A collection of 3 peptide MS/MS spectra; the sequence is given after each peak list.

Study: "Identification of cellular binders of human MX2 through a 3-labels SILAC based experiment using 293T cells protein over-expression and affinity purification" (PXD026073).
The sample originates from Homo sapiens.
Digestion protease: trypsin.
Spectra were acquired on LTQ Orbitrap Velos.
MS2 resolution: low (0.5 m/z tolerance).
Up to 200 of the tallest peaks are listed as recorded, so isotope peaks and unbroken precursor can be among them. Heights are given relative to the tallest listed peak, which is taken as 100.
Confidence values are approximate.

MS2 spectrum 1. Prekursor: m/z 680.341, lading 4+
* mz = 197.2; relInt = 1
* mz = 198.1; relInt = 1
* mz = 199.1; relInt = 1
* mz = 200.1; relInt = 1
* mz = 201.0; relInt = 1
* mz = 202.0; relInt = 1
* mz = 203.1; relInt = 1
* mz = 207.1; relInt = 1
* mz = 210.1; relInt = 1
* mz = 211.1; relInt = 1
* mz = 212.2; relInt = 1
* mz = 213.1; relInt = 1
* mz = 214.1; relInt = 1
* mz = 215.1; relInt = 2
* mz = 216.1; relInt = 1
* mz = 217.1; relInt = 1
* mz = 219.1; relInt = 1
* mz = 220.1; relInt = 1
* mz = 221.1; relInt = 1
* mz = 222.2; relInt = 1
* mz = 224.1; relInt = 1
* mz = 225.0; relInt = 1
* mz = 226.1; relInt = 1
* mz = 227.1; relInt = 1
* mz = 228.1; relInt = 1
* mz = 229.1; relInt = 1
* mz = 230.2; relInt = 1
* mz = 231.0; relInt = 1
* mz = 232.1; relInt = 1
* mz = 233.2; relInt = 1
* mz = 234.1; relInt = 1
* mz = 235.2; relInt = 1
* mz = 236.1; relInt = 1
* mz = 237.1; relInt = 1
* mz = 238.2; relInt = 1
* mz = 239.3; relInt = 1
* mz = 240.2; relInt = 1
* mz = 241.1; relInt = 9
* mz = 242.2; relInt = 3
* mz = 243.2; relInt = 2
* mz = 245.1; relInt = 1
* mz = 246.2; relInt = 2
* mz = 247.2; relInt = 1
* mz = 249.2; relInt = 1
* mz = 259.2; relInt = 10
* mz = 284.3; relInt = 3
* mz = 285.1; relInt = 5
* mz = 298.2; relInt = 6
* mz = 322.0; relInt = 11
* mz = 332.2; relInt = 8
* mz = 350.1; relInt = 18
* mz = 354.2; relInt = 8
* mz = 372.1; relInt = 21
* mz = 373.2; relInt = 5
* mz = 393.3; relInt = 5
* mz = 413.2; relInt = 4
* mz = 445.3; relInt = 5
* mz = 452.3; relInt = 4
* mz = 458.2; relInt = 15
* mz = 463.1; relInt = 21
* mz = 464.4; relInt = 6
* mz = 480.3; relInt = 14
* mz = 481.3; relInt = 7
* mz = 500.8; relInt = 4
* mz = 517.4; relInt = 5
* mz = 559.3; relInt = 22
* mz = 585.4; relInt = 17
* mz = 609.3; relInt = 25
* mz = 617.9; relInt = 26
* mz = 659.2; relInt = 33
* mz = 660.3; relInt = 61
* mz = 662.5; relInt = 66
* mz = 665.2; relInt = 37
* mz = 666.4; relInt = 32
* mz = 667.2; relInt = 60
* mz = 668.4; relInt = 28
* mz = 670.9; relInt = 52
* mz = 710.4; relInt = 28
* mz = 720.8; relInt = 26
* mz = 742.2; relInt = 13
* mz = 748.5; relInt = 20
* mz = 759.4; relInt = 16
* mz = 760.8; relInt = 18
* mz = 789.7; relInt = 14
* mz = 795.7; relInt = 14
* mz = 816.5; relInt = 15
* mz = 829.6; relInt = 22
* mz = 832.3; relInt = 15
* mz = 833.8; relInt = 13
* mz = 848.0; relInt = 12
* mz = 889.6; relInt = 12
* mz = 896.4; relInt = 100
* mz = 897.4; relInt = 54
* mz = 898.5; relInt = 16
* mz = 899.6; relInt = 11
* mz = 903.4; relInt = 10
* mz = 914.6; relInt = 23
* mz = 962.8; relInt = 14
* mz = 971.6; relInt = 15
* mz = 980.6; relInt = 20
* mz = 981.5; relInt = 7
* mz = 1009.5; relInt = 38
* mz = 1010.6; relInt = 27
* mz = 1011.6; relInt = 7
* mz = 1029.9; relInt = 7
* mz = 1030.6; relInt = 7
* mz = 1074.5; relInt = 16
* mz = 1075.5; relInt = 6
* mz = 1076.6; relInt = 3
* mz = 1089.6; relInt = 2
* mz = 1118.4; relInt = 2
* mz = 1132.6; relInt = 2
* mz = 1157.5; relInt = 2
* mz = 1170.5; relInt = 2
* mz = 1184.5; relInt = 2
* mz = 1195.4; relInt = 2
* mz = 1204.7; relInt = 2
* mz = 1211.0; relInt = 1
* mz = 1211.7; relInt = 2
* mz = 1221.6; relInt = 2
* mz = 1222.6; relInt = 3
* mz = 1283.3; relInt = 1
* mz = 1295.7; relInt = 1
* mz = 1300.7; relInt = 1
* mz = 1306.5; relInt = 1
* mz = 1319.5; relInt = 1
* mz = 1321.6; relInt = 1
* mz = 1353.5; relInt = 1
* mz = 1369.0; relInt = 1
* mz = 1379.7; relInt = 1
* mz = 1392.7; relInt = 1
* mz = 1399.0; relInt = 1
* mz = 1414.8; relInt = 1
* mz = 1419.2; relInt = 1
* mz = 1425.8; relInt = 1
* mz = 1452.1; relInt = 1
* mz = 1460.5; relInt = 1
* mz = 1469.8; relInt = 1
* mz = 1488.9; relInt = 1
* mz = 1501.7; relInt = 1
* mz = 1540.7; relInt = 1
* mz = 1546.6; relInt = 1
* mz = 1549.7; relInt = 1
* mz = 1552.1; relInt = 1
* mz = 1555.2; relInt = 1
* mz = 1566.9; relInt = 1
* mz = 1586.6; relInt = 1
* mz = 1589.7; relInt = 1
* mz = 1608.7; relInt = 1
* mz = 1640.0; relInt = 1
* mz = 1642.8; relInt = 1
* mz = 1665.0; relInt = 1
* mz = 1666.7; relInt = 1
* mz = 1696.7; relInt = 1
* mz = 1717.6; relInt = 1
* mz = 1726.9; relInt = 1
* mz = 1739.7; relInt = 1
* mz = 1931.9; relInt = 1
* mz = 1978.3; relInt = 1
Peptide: LTTPTYGDLNHLVSATMSGVTTC[Carbamidomethyl]LR[Label:13C(6)15N(4)]
Match confidence: 99%
Assignments: b4 (413.2); y8^2+ (452.3); y3 (458.2); y4 (559.3); b6-H2O (659.2); y5 (660.3); y18^3+ (662.5); y6 (759.4); y7 (816.5); y8 (903.4); b19-H2O^2+ (971.6); b19^2+ (980.6); b20^2+ (1029.9)

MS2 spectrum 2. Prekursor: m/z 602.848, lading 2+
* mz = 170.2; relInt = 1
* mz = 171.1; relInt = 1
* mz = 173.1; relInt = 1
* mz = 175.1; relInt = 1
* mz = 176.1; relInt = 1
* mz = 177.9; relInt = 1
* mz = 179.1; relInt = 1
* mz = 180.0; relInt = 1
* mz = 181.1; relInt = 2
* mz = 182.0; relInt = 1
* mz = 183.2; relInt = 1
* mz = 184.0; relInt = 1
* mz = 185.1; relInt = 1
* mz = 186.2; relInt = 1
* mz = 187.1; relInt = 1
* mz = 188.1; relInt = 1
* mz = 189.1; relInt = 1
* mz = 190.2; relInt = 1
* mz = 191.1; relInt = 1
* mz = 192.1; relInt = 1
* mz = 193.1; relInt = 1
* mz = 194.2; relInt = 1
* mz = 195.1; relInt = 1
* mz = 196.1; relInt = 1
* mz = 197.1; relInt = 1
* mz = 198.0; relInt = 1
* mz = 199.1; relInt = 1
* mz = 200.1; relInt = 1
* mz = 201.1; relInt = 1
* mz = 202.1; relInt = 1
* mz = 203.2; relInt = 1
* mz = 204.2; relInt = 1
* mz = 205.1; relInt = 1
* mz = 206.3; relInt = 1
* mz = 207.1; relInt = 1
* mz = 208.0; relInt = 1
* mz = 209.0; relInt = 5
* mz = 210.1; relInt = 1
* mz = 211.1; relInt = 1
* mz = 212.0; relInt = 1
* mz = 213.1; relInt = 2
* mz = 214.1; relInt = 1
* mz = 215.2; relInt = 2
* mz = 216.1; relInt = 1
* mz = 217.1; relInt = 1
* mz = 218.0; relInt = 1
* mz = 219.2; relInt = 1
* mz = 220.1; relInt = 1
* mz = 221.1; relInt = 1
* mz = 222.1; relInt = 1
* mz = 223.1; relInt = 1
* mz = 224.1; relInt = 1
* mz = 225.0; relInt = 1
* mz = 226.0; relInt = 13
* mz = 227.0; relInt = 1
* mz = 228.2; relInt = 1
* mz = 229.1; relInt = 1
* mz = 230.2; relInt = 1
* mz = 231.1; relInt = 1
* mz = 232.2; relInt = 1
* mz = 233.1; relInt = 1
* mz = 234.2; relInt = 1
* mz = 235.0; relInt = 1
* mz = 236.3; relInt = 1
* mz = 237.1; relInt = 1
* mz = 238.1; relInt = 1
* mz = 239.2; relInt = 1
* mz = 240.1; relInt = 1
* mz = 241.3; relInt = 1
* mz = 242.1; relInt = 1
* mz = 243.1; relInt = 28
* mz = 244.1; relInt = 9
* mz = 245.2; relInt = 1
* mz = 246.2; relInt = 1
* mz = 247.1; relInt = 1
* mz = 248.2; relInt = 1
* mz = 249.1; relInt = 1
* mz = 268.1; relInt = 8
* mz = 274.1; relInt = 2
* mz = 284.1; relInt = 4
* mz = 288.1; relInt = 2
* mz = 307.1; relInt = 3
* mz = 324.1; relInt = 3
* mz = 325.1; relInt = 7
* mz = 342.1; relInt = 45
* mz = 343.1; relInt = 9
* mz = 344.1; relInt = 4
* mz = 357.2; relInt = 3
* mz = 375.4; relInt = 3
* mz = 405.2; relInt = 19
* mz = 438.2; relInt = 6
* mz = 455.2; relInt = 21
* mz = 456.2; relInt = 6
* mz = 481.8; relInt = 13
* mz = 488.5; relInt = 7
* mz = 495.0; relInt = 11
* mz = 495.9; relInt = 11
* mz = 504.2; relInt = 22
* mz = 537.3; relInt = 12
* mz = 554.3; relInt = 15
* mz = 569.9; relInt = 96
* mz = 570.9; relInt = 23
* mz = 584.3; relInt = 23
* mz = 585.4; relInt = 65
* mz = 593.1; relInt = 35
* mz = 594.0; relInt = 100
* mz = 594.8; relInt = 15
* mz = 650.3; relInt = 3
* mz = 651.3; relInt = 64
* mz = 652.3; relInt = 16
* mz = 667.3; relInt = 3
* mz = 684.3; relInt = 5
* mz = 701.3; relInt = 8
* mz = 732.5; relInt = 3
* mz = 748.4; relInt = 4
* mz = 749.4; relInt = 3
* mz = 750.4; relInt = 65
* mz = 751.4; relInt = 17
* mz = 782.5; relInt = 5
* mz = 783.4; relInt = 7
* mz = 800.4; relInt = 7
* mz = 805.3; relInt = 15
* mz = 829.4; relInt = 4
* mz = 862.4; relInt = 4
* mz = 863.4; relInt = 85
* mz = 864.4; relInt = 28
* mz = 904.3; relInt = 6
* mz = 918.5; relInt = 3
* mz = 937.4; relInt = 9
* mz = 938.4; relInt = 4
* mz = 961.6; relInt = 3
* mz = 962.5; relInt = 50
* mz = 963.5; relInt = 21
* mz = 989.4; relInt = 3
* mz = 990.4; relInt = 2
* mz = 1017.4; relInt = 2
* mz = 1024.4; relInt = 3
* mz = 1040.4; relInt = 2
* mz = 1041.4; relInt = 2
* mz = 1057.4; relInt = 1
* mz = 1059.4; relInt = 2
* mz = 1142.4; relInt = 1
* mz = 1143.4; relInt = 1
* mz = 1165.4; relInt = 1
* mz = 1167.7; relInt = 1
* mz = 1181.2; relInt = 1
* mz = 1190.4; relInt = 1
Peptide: NQVLVFVHSR[Label:13C(6)]
Match confidence: 99%
Assignments: y1 (181.1); b2-NH3 (226.0); b2 (243.1); y2 (268.1); b3-H2O (324.1); b3-NH3 (325.1); b3 (342.1); y3 (405.2); b4-NH3 (438.2); b4 (455.2); b4 13C (456.2); y8^2+ (481.8); y4 (504.2); b5 (554.3); p-H2O^2+ (594.0); y5 (651.3); y5 13C (652.3); b6-NH3 (684.3); b6 (701.3); y6-H2O (732.5); y6 (750.4); y6 13C (751.4); b7-H2O (782.5); b7-NH3 (783.4); b7 (800.4); y7 (863.4); y7 13C (864.4); b8 (937.4); b8 13C (938.4); y8 (962.5); y8 13C (963.5); b9 (1024.4)

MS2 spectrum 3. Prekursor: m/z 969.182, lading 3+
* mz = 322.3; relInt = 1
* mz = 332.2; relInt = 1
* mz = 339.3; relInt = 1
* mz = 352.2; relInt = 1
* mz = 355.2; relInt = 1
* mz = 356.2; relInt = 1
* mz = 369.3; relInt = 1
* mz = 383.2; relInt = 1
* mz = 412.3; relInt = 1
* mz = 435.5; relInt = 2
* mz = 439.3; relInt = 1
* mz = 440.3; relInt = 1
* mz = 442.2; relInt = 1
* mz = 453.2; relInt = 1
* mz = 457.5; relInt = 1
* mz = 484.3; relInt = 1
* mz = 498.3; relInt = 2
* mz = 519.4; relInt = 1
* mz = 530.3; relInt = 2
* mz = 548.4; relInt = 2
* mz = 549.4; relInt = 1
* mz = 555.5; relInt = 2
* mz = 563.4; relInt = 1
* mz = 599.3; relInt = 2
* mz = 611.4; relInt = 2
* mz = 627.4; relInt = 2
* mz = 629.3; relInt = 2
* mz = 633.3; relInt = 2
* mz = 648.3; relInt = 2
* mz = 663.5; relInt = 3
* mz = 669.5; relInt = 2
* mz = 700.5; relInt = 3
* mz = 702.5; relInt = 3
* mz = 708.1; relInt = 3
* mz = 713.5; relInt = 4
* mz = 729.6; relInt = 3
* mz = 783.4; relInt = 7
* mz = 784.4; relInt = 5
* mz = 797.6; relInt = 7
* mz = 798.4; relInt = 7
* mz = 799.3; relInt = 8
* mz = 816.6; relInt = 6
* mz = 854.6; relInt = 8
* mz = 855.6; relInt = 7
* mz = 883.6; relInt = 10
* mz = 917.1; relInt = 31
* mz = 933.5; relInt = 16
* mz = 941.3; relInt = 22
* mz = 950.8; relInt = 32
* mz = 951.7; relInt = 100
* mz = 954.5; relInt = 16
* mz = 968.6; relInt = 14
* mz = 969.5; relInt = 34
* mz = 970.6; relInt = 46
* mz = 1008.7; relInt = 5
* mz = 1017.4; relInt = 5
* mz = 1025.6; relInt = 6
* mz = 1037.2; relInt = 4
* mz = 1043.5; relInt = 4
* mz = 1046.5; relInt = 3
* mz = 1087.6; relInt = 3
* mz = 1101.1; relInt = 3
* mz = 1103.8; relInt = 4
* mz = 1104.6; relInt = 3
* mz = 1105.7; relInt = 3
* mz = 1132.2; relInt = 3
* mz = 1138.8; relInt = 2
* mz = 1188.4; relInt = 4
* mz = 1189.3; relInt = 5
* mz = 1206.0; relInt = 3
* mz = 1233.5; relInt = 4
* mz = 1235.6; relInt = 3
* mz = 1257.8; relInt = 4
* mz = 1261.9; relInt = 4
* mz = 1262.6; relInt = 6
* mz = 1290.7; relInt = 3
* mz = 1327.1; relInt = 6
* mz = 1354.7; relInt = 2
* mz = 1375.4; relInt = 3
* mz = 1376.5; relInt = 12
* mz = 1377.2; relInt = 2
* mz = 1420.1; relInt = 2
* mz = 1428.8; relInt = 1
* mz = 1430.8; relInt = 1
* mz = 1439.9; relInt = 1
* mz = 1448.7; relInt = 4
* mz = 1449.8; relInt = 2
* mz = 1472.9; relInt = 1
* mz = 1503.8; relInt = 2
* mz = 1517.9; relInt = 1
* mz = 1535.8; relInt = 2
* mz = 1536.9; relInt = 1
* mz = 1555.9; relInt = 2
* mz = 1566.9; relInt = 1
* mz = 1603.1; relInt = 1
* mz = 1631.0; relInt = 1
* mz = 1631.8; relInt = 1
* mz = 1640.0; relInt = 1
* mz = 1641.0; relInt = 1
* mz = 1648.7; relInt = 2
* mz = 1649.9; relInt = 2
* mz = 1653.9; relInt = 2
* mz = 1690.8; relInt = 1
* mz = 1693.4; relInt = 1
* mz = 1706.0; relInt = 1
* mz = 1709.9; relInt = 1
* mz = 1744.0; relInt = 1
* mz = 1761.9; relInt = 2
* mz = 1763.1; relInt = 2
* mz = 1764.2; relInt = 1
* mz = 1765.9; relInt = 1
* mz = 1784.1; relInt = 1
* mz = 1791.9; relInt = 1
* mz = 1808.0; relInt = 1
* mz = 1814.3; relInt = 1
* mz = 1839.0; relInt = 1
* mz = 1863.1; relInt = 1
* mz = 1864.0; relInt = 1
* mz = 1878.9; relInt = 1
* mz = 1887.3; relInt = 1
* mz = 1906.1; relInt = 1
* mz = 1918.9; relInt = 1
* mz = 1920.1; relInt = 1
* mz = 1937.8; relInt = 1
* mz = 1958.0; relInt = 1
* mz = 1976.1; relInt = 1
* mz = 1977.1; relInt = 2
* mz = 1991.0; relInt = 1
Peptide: NVLIFDLGGGTFDVSILTIDDGIFEVK[Label:13C(6)15N(2)]
Match confidence: 99%
Assignments: y4 (530.3); y11^2+ (629.3); y6 (700.5); b6 (702.5); y13^2+ (729.6); b8-H2O (854.6); y17-H2O^2+ (951.7); y19^2+ (1017.4); y9-H2O (1025.6); y9 (1043.5); b11 (1087.6); b21^2+ (1103.8); b22^2+ (1132.2); y11 (1257.8); b26^2+ (1376.5); b14 (1448.7); b14 13C (1449.8); b15 (1535.8); b15 13C (1536.9); b17 (1761.9); b17 13C (1763.1)